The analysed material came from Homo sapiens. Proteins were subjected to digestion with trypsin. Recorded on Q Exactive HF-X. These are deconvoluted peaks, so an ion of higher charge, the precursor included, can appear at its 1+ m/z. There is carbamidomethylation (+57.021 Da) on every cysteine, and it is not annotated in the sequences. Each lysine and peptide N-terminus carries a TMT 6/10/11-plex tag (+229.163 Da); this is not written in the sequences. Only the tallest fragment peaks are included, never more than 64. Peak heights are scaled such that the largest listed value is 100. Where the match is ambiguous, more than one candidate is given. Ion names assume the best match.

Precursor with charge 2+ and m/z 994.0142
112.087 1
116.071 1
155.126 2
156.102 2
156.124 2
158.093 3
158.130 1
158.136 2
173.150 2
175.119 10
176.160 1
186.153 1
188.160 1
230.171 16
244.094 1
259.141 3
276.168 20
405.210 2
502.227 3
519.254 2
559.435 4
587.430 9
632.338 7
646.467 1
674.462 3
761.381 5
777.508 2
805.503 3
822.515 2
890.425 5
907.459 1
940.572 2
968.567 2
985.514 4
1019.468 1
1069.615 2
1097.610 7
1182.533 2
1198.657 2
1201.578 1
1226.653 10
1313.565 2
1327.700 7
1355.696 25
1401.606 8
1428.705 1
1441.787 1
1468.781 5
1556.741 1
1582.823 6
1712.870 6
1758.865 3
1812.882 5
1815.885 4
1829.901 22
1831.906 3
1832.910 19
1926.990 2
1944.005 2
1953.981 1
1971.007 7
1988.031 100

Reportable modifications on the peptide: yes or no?
No modification to report.

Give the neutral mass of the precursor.
By the relation M = (m/z − 1.00728) × 2, M is 1986.014 Da.

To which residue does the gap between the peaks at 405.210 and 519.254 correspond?
The match is asparagine (N): gap 114.044, residue mass 114.043.

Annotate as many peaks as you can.
112.09  Imm-R-NH3
158.09  y1-NH3
175.12  y1
230.17  cleaved tag
259.14  y2-NH3
276.17  y2
405.21  y3
502.23  y4-NH3
519.25  y4
559.44  a1
587.43  b1
632.34  y5
646.47  a2
674.46  b2
761.38  y6
777.51  a3
805.50  b3
890.43  y7
940.57  a4
968.57  b4
1019.47  y8
1069.62  a5
1097.61  b5
1182.53  y9
1198.66  a6
1226.65  b6
1313.57  y10
1327.70  a7
1355.70  b7
1468.78  b8
1582.82  b9

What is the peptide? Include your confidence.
{"KSMYEEEINETR": "99%"}